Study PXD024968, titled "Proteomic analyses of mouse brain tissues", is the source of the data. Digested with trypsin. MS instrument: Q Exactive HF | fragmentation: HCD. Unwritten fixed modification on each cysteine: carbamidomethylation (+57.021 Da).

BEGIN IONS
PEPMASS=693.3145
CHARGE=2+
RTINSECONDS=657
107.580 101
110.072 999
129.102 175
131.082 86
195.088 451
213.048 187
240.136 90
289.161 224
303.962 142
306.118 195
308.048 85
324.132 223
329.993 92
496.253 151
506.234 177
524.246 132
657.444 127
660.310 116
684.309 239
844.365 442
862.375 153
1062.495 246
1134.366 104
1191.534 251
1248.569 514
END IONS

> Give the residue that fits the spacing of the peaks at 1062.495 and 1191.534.
Gap: 129.039 | Match: glutamate (E) | Residue mass: 129.043

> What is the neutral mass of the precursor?
1384.614 Da, the result of (m/z minus 1.00728) times 2.

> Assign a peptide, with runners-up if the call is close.
HGESLW[Oxidation]NQENR (fairly high, 90%)

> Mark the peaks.
110.072: immonium H
195.088: b2
289.161: y2
306.118: b3-H2O
324.132: b3
496.253: a5
506.234: b5-H2O
524.246: b5
660.310: y5
684.309: precursor-H2O(2+)
844.365: y6-H2O
862.375: y6
1062.495: y8
1191.534: y9
1248.569: y10

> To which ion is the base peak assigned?
m/z 110.072 corresponds to immonium H, i.e. the immonium ion of histidine.

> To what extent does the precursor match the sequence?
The expected m/z is 693.3133, making the error +1.8 ppm.

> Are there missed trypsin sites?
No missed sites.